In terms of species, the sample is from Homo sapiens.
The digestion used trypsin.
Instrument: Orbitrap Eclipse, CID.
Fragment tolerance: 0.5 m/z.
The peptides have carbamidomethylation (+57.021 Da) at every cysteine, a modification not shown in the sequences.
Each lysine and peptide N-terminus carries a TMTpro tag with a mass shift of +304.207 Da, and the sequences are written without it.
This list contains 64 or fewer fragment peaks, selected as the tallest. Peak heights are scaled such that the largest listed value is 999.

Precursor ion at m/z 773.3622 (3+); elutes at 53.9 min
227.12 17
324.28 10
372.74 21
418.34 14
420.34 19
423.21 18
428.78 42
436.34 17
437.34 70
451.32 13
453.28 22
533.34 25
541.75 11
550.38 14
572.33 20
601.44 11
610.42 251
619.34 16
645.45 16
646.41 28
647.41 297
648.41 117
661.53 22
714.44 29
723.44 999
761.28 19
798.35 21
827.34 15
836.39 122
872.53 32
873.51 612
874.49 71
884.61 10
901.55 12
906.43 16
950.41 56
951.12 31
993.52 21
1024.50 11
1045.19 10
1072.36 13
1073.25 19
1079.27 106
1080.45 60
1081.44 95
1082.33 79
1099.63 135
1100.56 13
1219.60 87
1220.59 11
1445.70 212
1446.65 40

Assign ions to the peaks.
y4 (436.34); y6 (648.41); y9 (993.52); y11 (1219.60); y11++ (610.42); y13 (1445.70); y13++ (723.44); y15++ (836.39); y17++ (950.41); b1 (420.34); b3 (647.41); b4++ (372.74); b5 (873.51); b5++ (437.34); b7 (1099.63); y13-H2O++ (714.44); b5 isotope (874.49); b7 isotope (1100.56); y11 isotope (1220.59); y13 isotope (1446.65)

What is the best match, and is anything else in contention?
1. DLNPEPEPESEEPDGGFR (very high)

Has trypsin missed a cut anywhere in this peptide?
The peptide contains none.